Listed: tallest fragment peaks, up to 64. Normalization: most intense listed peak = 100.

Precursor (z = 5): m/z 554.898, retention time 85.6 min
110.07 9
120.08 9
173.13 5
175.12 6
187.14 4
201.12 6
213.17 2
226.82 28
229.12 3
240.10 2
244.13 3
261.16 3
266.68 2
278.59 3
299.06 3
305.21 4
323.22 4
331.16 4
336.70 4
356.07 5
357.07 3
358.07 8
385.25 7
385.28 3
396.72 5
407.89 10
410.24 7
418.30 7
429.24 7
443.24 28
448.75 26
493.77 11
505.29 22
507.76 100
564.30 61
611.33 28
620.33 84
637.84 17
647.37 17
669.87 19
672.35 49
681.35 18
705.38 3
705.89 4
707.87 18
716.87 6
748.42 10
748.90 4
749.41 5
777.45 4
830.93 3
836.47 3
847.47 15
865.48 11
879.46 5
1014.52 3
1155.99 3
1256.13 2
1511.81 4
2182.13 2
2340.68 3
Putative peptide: (tmtpro)-VQDTHELFSAVETLSHMRPLR, very strong
Mods: a TMTpro tag on the N-terminus
Calculated mass: 2769.4557 Da
Observed mass: 2769.454 Da
Fragment assignments:
110.07 9 immonium H
120.08 9 immonium F
173.13 5 int(LS-CO)
175.12 6 y1
187.14 4 none
201.12 6 int(LS)
213.17 2 none
226.82 28 none
229.12 3 int(VE)
240.10 2 none
244.13 3 none
261.16 3 int(LF)
266.68 2 none
278.59 3 none
299.06 3 none
305.21 4 cleaved tag
323.22 4 none
331.16 4 none
336.70 4 y5^2
356.07 5 none
357.07 3 none
358.07 8 none
385.25 7 y3
385.28 3 none
396.72 5 y6-NH3^2
407.89 10 none
410.24 7 none
418.30 7 none
429.24 7 none
443.24 28 b5^2
448.75 26 y7^2
493.77 11 none
505.29 22 y8^2
507.76 100 b6^2
564.30 61 b7^2
611.33 28 y10-H2O^2
620.33 84 y10^2
637.84 17 b8^2
647.37 17 b3
669.87 19 y11^2
672.35 49 b9-H2O^2
681.35 18 b9^2
705.38 3 y12^2
705.89 4 none
707.87 18 b10-H2O^2
716.87 6 b10^2
748.42 10 b4
748.90 4 y13^2
749.41 5 none
777.45 4 none
830.93 3 b12^2
836.47 3 none
847.47 15 none
865.48 11 none
879.46 5 y7-NH3
1014.52 3 b6
1155.99 3 none
1256.13 2 none
1511.81 4 none
2182.13 2 none
2340.68 3 none

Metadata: The digesting enzyme was trypsin. Acquisition instrument: Orbitrap Fusion Lumos.